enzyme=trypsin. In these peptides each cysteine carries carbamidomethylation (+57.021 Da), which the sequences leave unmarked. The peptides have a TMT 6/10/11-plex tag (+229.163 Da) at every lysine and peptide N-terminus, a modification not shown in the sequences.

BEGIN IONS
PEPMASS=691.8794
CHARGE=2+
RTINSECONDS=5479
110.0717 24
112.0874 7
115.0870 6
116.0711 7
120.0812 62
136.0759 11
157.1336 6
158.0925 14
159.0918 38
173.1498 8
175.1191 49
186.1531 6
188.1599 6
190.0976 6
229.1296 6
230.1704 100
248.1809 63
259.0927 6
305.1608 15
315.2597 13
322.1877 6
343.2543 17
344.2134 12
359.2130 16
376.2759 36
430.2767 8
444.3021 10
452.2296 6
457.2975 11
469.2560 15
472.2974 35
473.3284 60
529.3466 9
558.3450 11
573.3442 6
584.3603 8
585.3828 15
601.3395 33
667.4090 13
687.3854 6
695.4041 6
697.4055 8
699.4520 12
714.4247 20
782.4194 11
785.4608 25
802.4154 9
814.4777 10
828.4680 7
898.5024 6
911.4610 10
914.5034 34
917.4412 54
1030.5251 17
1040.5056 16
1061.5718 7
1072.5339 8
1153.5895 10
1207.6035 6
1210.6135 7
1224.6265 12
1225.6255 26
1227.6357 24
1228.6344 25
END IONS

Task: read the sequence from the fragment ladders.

Given a precursor m/z of 691.8794 and a charge of 2+, the neutral mass equals 1381.744 Da.

y series, read from the C-terminus, beginning at water plus a proton (19.018):
y1 175.1191: +156.1013 = R
y2 322.1877: +147.0686 = F
y3 469.2560: +147.0683 = F
y? 782.4194: +313.1634 = unidentified residues
y? 911.4610: +129.0416 = E
y? 1040.5056: +129.0446 = E
Between the last y ion and the whole peptide (MH+): 342.25 = L/I with the terminal +229.16

The b-ion series, read from the N-terminus, with a start of 1.007 (one proton):
b1 343.2543: +342.2470 = L/I with the terminal +229.16
b2 472.2974: +129.0431 = E
b3 601.3395: +129.0421 = E
b4 714.4247: +113.0852 = L/I
b5 785.4608: +71.0361 = A
b6 914.5034: +129.0426 = E
b7 1061.5718: +147.0684 = F
Delta (MH+ - H2O - last b): 303.17 = a gap that may be F + R (this step gives no order)

Record: peptide LEEIAEFFR, matched; mass 1381.744 Da, calculated. The ladders do not distinguish L from I.

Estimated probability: 99%
Marked peaks: 112.0874 -> imm(R-NH3), 120.0812 -> imm(F), 158.0925 -> y1-NH3, 175.1191 -> y1, 230.1704 -> cleaved tag, 305.1608 -> y2-NH3, 315.2597 -> a1, 322.1877 -> y2, 343.2543 -> b1, 444.3021 -> a2, 452.2296 -> y3-NH3, 469.2560 -> y3, 472.2974 -> b2, 573.3442 -> a3, 601.3395 -> b3, 714.4247 -> b4, 782.4194 -> y6, 785.4608 -> b5, 911.4610 -> y7, 914.5034 -> b6, 1040.5056 -> y8, 1061.5718 -> b7